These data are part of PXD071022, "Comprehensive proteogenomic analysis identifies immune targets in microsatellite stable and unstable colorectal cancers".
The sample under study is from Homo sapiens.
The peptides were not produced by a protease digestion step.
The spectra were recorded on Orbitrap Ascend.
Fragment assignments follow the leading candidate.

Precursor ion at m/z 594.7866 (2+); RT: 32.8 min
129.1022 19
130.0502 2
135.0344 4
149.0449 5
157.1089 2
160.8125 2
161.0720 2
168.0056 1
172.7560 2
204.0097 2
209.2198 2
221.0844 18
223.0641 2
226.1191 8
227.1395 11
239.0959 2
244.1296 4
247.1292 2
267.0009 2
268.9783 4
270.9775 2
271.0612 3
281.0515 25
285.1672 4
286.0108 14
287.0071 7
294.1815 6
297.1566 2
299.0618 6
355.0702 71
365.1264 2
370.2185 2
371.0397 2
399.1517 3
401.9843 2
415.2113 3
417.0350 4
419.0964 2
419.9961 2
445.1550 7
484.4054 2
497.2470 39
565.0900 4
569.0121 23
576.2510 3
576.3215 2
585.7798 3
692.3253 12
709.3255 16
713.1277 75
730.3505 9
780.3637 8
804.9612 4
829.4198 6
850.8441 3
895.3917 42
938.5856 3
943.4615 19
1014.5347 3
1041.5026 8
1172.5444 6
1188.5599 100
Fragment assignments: 294.18 (y2+ +KF), 692.33 (y6+), 285.17 (b2+ +RQ), 497.25 (b4+ +PD), 709.33 (b6+ +PD), 780.36 (b7+ +A), 895.39 (b8+ +D), 585.78 (p-H2O++), 1188.56 (p+)
Candidate: RQPDPDADKF (confidence 0.99)
PTMs: none | Calculated mass: 1187.5571 Da | Mass error: +1.3 ppm | Matched intensity: 35% | Bonds covered: 5 of 9 | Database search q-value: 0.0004 | Organism: Homo sapiens | Neutral mass: 1187.559 Da | Order taken from the database: R1-Q2, P3-D4, P5-D6, K9-F10